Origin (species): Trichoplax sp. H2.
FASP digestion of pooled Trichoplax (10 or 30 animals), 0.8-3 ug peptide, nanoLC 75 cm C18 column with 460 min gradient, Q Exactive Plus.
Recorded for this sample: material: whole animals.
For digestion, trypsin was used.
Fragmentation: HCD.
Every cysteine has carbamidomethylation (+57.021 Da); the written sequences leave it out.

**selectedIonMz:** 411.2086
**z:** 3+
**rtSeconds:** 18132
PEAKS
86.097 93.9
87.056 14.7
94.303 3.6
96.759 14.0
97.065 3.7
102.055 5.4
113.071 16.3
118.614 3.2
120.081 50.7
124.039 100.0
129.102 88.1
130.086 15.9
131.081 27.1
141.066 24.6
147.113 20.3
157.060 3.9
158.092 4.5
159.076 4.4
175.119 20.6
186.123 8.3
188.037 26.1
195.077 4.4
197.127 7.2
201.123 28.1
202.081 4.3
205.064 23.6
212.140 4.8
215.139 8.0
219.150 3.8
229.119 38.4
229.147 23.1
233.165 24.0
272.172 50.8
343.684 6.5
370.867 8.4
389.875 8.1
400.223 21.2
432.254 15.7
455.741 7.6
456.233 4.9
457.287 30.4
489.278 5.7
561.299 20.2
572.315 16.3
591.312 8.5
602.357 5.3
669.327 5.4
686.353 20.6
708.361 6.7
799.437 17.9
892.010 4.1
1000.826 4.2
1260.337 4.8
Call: GM[Oxidation]VELNDGKPR
Confidence: 99%
Alternatives: none found
Modified residues: oxidation on M2
Molecular formula: C50H86N16O18S
Matched intensity: 40%
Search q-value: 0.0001
From protein: E1 ubiquitin-activating enzyme (TRIADDRAFT_25768, B3RWM5)
Observed mass: 1230.604 Da
Order not shown by the fragments: G1-M2, V3-E4, G8-K9
Assigned peaks: {"y1": 175.119, "y2": 272.172, "y4": 457.287, "y4++": 229.147, "y5": 572.315, "y6": 686.353, "y6++": 343.684, "y7": 799.437, "y7++": 400.223, "b2": 205.064, "y1-NH3": 158.092, "y6-NH3": 669.327, "y8-H2O++": 455.741, "y8-NH3++": 456.233, "b2-CH4SO": 141.066, "precursor-CH4SO+++": 389.875, "L/I immonium": 86.097, "N immonium": 87.056, "E immonium": 102.055}